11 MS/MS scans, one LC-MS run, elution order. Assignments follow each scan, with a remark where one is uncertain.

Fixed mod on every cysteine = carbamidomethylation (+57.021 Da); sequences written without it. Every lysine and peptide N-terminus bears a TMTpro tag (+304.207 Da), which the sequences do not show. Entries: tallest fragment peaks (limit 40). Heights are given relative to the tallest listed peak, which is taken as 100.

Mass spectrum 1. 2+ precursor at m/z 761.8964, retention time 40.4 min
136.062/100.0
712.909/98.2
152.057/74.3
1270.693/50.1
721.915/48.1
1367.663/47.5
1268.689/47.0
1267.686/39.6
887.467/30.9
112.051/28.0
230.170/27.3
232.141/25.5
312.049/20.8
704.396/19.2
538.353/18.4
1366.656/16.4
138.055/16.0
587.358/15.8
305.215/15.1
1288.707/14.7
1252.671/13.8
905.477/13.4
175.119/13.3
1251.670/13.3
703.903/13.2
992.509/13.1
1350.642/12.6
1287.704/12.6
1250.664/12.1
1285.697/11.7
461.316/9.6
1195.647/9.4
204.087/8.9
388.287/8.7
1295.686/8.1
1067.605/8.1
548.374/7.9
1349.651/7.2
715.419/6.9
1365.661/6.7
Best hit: ATASSPTQQDGR
Estimated confidence: 60%
Other possibilities: none in contention
Explained peaks:
175.119 y(1)
232.141 y(2)
305.215 cleaved tag
704.396 b(5)-18

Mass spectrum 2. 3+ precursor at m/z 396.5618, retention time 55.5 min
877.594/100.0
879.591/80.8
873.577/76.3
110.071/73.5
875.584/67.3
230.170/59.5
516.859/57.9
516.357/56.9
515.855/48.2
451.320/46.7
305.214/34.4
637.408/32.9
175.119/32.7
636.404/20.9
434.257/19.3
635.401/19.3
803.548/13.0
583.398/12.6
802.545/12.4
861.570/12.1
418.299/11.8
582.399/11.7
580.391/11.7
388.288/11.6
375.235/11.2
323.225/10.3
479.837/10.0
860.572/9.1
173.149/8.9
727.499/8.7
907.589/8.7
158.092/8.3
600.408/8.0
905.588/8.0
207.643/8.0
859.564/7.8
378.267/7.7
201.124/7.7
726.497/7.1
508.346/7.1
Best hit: IEHELSR
Estimated confidence: 40%
Other possibilities: EIEHLSR (prob. 10%)
Another sequence also explains some of the peaks.
Explained peaks (first sequence):
110.071 imm(H)
158.092 y(1)-17
175.119 y(1)
305.214 cleaved tag
375.235 y(3)
418.299 b(1)

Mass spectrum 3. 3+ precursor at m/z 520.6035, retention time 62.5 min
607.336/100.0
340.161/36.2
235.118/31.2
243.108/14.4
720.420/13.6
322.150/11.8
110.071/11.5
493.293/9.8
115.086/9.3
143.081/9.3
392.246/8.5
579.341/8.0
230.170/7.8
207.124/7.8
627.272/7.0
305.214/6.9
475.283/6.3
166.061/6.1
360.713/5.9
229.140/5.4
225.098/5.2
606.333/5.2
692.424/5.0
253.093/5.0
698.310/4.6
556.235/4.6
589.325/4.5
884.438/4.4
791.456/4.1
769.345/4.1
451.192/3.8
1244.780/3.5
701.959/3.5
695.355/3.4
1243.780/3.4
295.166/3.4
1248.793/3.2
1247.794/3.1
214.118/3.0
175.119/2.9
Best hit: STNIAAAASEPHS
Estimated confidence: 99%
Other possibilities: none in contention
Explained peaks:
110.071 imm(H)
115.086 int AA-28
143.081 int AA
207.124 int PH-28
214.118 int AAA
225.098 y(2)-18
235.118 int PH
243.108 y(2)
305.214 cleaved tag
322.150 y(3)-18
340.161 y(3)
392.246 b(1)
451.192 y(4)-18
475.283 b(2)-18
493.293 b(2)
556.235 y(5)
579.341 a(3)
589.325 b(3)-18
607.336 b(3)
627.272 y(6)
692.424 a(4)
698.310 y(7)
720.420 b(4)
769.345 y(8)
791.456 b(5)

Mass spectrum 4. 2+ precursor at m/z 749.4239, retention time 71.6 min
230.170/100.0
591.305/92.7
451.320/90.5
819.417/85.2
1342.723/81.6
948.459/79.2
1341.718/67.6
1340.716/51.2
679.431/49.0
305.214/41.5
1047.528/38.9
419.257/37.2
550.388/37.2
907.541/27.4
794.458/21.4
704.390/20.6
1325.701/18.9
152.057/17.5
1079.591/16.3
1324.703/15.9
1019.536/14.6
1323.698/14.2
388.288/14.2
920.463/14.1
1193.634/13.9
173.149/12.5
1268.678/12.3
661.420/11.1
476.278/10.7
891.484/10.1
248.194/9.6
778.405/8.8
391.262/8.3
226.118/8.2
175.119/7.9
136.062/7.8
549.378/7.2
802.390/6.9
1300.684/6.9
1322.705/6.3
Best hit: NGDLDEVK
Estimated confidence: 99%
Other possibilities: none in contention
Explained peaks:
305.214 cleaved tag
391.262 a(1)
419.257 b(1)
451.320 y(1)
476.278 b(2)
550.388 y(2)
591.305 b(3)
661.420 y(3)-18
679.431 y(3)
704.390 b(4)
794.458 y(4)
802.390 b(5)-17
819.417 b(5)
907.541 y(5)
920.463 a(6)
948.459 b(6)
1019.536 a(7)
1047.528 b(7)
1079.591 y(7)

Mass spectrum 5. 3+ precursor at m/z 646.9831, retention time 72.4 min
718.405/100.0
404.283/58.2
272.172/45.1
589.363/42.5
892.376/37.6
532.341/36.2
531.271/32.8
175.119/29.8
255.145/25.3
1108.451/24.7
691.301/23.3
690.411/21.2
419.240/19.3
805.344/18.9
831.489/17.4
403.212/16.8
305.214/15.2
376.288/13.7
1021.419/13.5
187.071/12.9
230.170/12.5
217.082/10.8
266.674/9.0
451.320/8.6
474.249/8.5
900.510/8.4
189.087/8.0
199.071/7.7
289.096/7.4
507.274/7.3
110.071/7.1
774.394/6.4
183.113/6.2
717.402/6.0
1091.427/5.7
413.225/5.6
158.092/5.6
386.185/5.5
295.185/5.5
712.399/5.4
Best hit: VQGELSESNCGAMPR
Estimated confidence: 99%
Other possibilities: none in contention
Explained peaks:
158.092 y(1)-17
175.119 y(1)
187.071 int GE
189.087 int SE-28
199.071 int SE-18
217.082 int SE
255.145 y(2)-17
272.172 y(2)
289.096 int CGA
305.214 cleaved tag
376.288 a(1)
386.185 y(3)-17
403.212 y(3)
404.283 b(1)
474.249 y(4)
531.271 y(5)
532.341 b(2)
589.363 b(3)
690.411 a(4)
691.301 y(6)
718.405 b(4)
805.344 y(7)
831.489 b(5)
892.376 y(8)
900.510 b(6)-18
1021.419 y(9)
1091.427 y(10)-17
1108.451 y(10)

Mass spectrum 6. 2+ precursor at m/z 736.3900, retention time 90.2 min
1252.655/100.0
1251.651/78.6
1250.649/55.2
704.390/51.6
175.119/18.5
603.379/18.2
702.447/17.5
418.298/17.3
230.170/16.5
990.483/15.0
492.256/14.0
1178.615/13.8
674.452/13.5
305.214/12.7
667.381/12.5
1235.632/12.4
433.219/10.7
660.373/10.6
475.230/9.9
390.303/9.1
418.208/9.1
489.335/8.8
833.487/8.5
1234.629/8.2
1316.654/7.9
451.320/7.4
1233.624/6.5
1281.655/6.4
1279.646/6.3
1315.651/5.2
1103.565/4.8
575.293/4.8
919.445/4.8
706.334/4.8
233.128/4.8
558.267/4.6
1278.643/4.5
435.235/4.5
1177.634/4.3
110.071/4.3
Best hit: LANVMM(+15.99)GPYR
Estimated confidence: 90%
Other possibilities: LANVM(+15.99)MGPYR (prob. 5%)
Same sequence; the site is what is uncertain.
Explained peaks (first sequence):
175.119 y(1)
305.214 cleaved tag
390.303 a(1)
418.208 y(3)-17
418.298 b(1)
435.235 y(3)
475.230 y(4)-17
489.335 b(2)
492.256 y(4)
575.293 y(5)-64
603.379 b(3)
674.452 a(4)
702.447 b(4)
704.390 prec-64^2
706.334 y(6)-64
833.487 b(5)
919.445 y(8)-64
990.483 y(9)-64
1279.646 b(9)-18

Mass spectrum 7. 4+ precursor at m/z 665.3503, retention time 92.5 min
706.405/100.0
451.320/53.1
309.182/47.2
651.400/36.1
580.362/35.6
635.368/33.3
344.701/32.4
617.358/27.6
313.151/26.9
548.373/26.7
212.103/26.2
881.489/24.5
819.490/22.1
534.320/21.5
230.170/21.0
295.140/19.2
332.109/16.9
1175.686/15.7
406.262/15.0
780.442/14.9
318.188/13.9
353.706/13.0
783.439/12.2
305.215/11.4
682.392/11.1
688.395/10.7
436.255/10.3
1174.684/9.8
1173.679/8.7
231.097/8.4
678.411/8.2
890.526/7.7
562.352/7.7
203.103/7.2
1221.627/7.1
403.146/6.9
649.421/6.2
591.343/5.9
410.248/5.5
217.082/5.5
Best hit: TQTAIASEDMPNTLTEAEK
Estimated confidence: 99%
Other possibilities: none in contention
Explained peaks:
203.103 int TE-28
212.103 int PN
217.082 int SE
231.097 int TE
295.140 int PNT-18
305.215 cleaved tag
313.151 int PNT
332.109 int SED
403.146 int ASED
406.262 b(1)
451.320 y(1)
534.320 b(2)
562.352 y(2)-18
580.362 y(2)
617.358 b(3)-18
635.368 b(3)
651.400 y(3)
678.411 a(4)
688.395 b(4)-18
706.405 b(4)
780.442 y(4)
819.490 b(5)
881.489 y(5)
890.526 b(6)
1221.627 b(9)

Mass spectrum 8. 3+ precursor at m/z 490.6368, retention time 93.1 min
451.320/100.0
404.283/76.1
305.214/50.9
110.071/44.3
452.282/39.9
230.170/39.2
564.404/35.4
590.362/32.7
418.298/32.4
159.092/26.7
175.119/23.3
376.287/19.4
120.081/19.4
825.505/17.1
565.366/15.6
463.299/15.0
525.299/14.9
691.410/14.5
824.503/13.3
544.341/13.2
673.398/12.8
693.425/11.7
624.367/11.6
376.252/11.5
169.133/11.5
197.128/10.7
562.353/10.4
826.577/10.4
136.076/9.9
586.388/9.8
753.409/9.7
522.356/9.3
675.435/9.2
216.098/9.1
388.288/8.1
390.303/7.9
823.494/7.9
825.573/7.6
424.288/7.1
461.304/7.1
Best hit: VWTSQLK
Estimated confidence: 98%
Other possibilities: none in contention
Explained peaks:
159.092 imm(W)
216.098 int SQ
305.214 cleaved tag
376.287 a(1)
404.283 b(1)
451.320 y(1)
525.299 y(6)-17^2
564.404 y(2)
590.362 b(2)
673.398 b(3)-18
675.435 y(3)-17
691.410 b(3)

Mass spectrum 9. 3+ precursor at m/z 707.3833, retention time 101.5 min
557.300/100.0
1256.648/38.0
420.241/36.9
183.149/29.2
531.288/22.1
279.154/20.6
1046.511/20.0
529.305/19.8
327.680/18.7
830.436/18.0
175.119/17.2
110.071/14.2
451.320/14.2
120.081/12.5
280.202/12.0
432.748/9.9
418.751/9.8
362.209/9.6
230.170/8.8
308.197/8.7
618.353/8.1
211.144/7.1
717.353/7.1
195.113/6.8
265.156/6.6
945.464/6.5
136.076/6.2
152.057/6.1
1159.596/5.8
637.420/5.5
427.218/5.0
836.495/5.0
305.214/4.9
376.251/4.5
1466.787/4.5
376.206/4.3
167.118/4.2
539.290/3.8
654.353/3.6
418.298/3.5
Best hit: DHPPIPITDLADNIER
Estimated confidence: 99%
Other possibilities: none in contention
Explained peaks:
110.071 imm(H)
167.118 int PP-28
175.119 y(1)
183.149 int PI-28
195.113 int PP
211.144 int PI
279.154 b(2)^2
305.214 cleaved tag
308.197 int PPI
327.680 b(3)^2
376.206 b(4)^2
420.241 b(1)
427.218 int PITD
432.748 b(5)^2
529.305 a(2)
531.288 y(4)
539.290 b(2)-18
557.300 b(2)
654.353 b(3)
717.353 y(6)
830.436 y(7)
945.464 y(8)
1046.511 y(9)
1159.596 y(10)
1256.648 y(11)
1466.787 y(13)

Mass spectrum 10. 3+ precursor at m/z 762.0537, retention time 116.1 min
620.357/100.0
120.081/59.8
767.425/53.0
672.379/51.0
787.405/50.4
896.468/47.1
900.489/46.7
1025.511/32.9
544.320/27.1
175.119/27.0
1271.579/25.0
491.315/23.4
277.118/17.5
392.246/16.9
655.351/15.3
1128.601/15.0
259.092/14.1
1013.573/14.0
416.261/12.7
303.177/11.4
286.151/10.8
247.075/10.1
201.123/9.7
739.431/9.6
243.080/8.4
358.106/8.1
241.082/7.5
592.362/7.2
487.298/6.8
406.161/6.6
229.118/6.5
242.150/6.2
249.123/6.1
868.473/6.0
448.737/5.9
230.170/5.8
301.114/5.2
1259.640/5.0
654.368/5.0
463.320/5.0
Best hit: SVEFEEMDILDQGALQR
Estimated confidence: 99%
Other possibilities: none in contention
Explained peaks:
120.081 imm(F)
175.119 y(1)
201.123 int VE-28
229.118 int VE
241.082 int EE-18
242.150 int LQ
247.075 int MD
249.123 int EF-28
259.092 int EE
277.118 int EF
286.151 y(2)-17
301.114 int DQG
303.177 y(2)
392.246 b(1)
406.161 int EFE
416.261 y(3)
463.320 a(2)
487.298 y(4)
491.315 b(2)
544.320 y(5)
592.362 a(3)
620.357 b(3)
655.351 y(6)-17
672.379 y(6)
739.431 a(4)
767.425 b(4)
787.405 y(7)
868.473 a(5)
896.468 b(5)
900.489 y(8)
1013.573 y(9)
1025.511 b(6)
1128.601 y(10)
1259.640 y(11)
1271.579 b(8)

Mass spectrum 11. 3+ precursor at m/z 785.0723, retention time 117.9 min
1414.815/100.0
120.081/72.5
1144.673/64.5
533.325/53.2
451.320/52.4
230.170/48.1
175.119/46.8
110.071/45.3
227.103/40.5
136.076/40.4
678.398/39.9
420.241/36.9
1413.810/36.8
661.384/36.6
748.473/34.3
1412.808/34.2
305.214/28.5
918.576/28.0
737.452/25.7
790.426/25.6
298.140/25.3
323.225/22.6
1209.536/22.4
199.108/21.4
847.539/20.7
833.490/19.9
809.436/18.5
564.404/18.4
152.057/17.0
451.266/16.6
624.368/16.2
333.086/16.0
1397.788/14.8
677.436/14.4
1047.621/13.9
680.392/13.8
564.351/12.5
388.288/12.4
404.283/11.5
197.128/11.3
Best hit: DIQESCGDPEAVALIYLR
Estimated confidence: 99%
Other possibilities: none in contention
Explained peaks:
136.076 imm(Y)
175.119 y(1)
298.140 int PEA
305.214 cleaved tag
333.086 int CGD
420.241 b(1)
451.266 y(3)
533.325 b(2)
564.351 y(4)
661.384 b(3)
677.436 y(5)
748.473 y(6)
790.426 b(4)
847.539 y(7)
918.576 y(8)
1047.621 y(9)
1144.673 y(10)
1209.536 b(8)

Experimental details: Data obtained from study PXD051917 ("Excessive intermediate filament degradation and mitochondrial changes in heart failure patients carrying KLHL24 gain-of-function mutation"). Taxon: Homo sapiens. Digestion of the proteins employed trypsin. The peptide ions were fragmented by HCD; the mass spectrometer was Orbitrap Exploris 480.